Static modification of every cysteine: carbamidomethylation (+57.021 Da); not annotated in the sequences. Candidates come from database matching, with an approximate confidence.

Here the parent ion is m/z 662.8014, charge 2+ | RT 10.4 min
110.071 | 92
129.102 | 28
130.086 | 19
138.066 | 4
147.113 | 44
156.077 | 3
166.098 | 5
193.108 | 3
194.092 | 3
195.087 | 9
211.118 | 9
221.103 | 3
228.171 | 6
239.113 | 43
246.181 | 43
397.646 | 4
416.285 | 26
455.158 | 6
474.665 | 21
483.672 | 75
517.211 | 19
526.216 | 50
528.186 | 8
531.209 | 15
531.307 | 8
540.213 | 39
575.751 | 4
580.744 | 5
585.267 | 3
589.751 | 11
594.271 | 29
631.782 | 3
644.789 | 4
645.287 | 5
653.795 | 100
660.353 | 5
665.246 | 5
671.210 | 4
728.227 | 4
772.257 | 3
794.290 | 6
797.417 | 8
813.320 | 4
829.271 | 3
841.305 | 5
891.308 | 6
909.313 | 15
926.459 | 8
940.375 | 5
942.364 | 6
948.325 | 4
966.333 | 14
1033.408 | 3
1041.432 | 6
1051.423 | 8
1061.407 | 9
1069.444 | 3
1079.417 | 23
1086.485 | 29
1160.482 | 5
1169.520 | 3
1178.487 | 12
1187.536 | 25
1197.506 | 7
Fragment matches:
147.11  y1 +K
246.18  y2 +V
416.29  y4 +GI
531.31  y5 +D
660.35  y6 +E
797.42  y7 +H
926.46  y8 +E
1086.49  y9 +C
1187.54  y10 +T
594.27  y10++
239.11  b2 +HT
528.19  b4 +CE
665.25  b5 +H
794.29  b6 +E
397.65  b6++
909.31  b7 +D
455.16  b7++
966.33  b8 +G
483.67  b8++
1079.42  b9 +I
540.21  b9++
1178.49  b10 +V
589.75  b10++
129.10  y1-H2O
130.09  y1-NH3
228.17  y2-H2O
1169.52  y10-H2O
585.27  y10-H2O++
221.10  b2-H2O
891.31  b7-H2O
948.33  b8-H2O
474.67  b8-H2O++
1061.41  b9-H2O
531.21  b9-H2O++
1160.48  b10-H2O
580.74  b10-H2O++
211.12  a2
1051.42  a9
653.80  parent-H2O++
110.07  H immonium
Peptide call: HTCEHEDGIVK [near certain]
Elemental formula: C54H85N17O20S; Cleavages seen: 10 of 10; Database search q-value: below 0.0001; Species: Marchantia polymorpha; Measured neutral mass: 1323.588 Da; Order not shown by the fragments: none

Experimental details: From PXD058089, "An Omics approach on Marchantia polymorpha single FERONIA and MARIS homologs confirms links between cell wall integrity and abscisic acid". In terms of species, the sample is from Marchantia polymorpha. Enzymatic digestion was performed using trypsin. The measurements used Q Exactive Plus as the mass spectrometer and HCD for fragmentation.